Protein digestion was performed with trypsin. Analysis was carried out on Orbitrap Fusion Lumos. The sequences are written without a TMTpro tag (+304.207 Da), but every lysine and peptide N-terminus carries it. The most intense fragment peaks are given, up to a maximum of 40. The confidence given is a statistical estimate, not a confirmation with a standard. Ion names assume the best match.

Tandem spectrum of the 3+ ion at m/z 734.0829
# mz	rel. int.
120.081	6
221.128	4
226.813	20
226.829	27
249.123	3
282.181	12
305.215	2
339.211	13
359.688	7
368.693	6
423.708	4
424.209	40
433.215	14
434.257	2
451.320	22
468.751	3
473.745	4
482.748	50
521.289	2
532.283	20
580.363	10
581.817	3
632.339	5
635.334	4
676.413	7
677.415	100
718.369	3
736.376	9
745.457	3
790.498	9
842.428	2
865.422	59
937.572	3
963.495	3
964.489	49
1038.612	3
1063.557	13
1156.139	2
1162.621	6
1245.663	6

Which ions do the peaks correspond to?
451.320 [y1 +K], 580.363 [y2 +E], 677.415 [y3 +P], 339.211 [y3++], 790.498 [y4 +I], 937.572 [y5 +F], 1038.612 [y6 +T], 434.257 [b1 +E], 521.289 [b2 +S], 635.334 [b4 +GG], 736.376 [b5 +T], 865.422 [b6 +E], 964.489 [b7 +V], 1063.557 [b8 +V], 1162.621 [b9 +V], 718.369 [b5-H2O], 1245.663 [b10-H2O], 221.128 [int TF-CO], 249.123 [int TF], 120.081 [immonium F], 305.215 [tag ion]

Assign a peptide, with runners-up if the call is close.
ESGGTEVVVTFIPEK, 0.99